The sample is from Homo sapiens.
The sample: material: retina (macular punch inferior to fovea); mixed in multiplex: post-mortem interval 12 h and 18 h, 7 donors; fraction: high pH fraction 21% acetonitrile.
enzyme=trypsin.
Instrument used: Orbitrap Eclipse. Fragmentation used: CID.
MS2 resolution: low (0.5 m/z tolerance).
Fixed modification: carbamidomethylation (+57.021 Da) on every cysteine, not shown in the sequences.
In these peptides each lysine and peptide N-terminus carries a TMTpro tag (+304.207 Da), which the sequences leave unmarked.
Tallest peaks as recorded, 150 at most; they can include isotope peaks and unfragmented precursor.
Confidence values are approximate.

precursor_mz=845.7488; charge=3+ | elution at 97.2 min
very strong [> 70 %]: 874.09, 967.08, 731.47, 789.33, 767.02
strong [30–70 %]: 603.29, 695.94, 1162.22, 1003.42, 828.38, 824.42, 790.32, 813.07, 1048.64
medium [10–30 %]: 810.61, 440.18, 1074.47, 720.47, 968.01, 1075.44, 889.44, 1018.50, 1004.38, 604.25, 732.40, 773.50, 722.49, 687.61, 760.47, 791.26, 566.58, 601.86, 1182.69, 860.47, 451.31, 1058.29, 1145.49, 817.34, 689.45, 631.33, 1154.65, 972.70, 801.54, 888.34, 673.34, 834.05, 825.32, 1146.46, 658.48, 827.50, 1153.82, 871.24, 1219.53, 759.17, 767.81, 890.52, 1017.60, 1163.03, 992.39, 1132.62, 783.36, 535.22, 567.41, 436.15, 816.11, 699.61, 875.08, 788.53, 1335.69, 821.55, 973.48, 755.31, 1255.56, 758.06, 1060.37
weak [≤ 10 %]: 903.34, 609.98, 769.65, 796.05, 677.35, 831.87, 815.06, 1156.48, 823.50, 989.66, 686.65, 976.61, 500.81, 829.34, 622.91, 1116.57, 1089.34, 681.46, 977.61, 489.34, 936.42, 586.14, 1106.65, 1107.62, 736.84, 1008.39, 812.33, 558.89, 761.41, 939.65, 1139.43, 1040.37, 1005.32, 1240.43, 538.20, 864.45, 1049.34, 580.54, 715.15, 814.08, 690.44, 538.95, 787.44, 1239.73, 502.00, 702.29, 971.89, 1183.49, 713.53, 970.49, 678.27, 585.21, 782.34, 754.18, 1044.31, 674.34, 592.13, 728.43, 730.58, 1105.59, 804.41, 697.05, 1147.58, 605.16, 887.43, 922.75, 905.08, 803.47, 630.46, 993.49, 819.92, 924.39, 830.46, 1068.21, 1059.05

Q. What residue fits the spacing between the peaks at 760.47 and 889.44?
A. Taking the difference yields 128.97, in agreement with glutamate (E), residue mass 129.04.

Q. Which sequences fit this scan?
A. ALSLAENEEEAADVWYNLGH (prob. 0.99)

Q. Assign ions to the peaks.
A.
| m/z | ion |
|---|---|
| 874.09 | b14++ |
| 967.08 | b15++ |
| 731.47 | b11++ |
| 789.33 | y6 |
| 767.02 | b12++ or y13++ |
| 603.29 | y5 |
| 695.94 | b10++ |
| 1162.22 | b18++ |
| 1003.42 | y8 |
| 790.32 | y6 13C |
| 1048.64 | b16++ |
| 440.18 | y4 |
| 1074.47 | y9 |
| 889.44 | b6 |
| 1004.38 | y8 13C |
| 604.25 | y5 13C |
| 760.47 | b5 |
| 1145.49 | y10 |
| 689.45 | b4 |
| 888.34 | y7 or y15++ |
| 1146.46 | y10 13C |
| 890.52 | b6 13C |
| 1132.62 | b8 |
| 489.34 | b2 |
| 761.41 | b5 13C |
| 690.44 | b4 13C |
| 702.29 | y12++ |
| 585.21 | y5-H2O |
| 1105.59 | b17++ |

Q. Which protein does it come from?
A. Tetratricopeptide repeat protein 8 (TTC8, Q8TAM2), residues 412 to 431.

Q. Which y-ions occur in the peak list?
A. y4, y5, y6, y8, y9, y10 and y12.